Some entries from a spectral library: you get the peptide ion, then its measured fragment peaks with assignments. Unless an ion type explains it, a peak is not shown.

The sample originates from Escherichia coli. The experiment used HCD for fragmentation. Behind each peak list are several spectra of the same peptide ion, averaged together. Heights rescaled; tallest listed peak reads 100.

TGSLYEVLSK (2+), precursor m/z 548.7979
129.102/55 [y1-H2O]
130.087/47 [y1-NH3]
131.082/45 [a2]
136.076/93 [immonium Y]
147.113/51 [y1]
159.077/92 [b2]
216.135/15 [y2-H2O]
218.114/8 [a3]
228.098/53 [b3-H2O]
229.119/10 [EV internal]
234.145/65 [y2]
246.109/51 [b3]
249.160/24 [LY-CO internal]
265.119/11 [YE-CO internal]
277.155/11 [LY internal]
293.113/46 [YE internal]
341.183/9 [b4-H2O]
347.229/52 [y3]
392.182/43 [YEV internal]
406.199/15 [LYE internal]
446.299/38 [y4]
493.229/12 [SLYE internal]
557.330/11 [y5-H2O]
575.342/38 [y5]
738.406/100 [y6]
851.489/24 [y7]
938.525/18 [y8]
995.547/15 [y9]
Match confidence: 0.99

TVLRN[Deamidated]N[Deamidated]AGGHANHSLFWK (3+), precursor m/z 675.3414
147.113/65 [y1]
159.092/100 [immonium W]
173.128/39 [a2]
185.164/11 [VL-CO internal]
201.123/27 [b2]
213.159/11 [VL internal]
316.165/16 [y2-NH3]
333.192/69 [y2]
470.308/13 [b4]
480.261/25 [y3]
511.756/39 [b10++]
547.274/18 [b11++]
570.290/15 [y9++]
585.336/42 [b5]
604.295/27 [b12++]
662.831/23 [y12++]
663.823/9 [b13-H2O++]
669.345/27 [precursor-H2O+++]
669.673/42 [precursor-NH3+++]
672.825/40 [b13++]
680.375/20 [y5]
700.363/52 [b6]
701.357/16 [b6 M+1]
707.335/60 [b14-H2O++]
716.340/61 [b14++]
720.346/15 [y13++]
763.877/56 [b15-H2O++]
772.883/60 [b15++]
817.437/25 [y6]
828.419/15 [b8]
837.410/18 [b16-H2O++]
846.417/84 [b16++]
885.445/63 [b9]
931.477/29 [y7]
939.454/13 [b17++]
1002.520/28 [y8]
1022.498/15 [b10]
1093.535/13 [b11]
1207.580/16 [b12]
Match confidence: 0.99

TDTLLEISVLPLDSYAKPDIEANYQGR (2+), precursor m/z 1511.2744
101.071/18 [immonium Q]
136.075/43 [immonium Y]
175.119/33 [y1]
187.144/27 [TL-CO internal]
197.128/43 [TL-H2O internal]
199.180/16 [LL-CO internal]
201.123/20 [IS internal]
213.087/17 [PD internal]
215.139/60 [TL internal]
217.081/55 [b2]
227.175/23 [LL internal]
300.118/87 [b3-H2O]
310.212/25 [VLP internal]
318.129/94 [b3]
328.222/21 [TLL internal]
403.218/17 [a4]
412.219/15 [AKPD internal]
413.202/90 [b4-H2O]
431.212/63 [b4]
439.253/17 [LPLD internal]
457.265/25 [TLLE internal]
516.302/17 [a5]
526.286/39 [b5-H2O]
544.297/53 [b5]
655.328/56 [b6-H2O]
673.339/71 [b6]
708.340/50 [y6]
786.423/17 [b7]
837.378/18 [y7]
855.442/15 [b8-H2O]
950.467/89 [y8]
1162.546/100 [y10]
1290.640/19 [y11]
1611.771/25 [y14]
1936.934/26 [y17]
Match confidence: 0.99

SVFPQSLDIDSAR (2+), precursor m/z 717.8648
120.081/100 [immonium F]
159.113/24 [a2]
175.120/10 [y1]
187.108/25 [b2]
198.124/7 [PQ-CO internal]
226.119/26 [PQ internal]
256.093/6 [DSA-H2O internal]
274.104/6 [DSA internal]
313.151/7 [PQS internal]
333.190/17 [y3]
448.217/8 [y4]
493.750/6 [y9-H2O++]
542.770/9 [y10-NH3++]
551.281/30 [y10++]
561.300/15 [y5]
624.816/11 [y11++]
676.328/15 [y6]
789.412/9 [y7]
876.444/47 [y8]
1004.503/16 [y9]
1101.556/53 [y10]
Match confidence: 0.99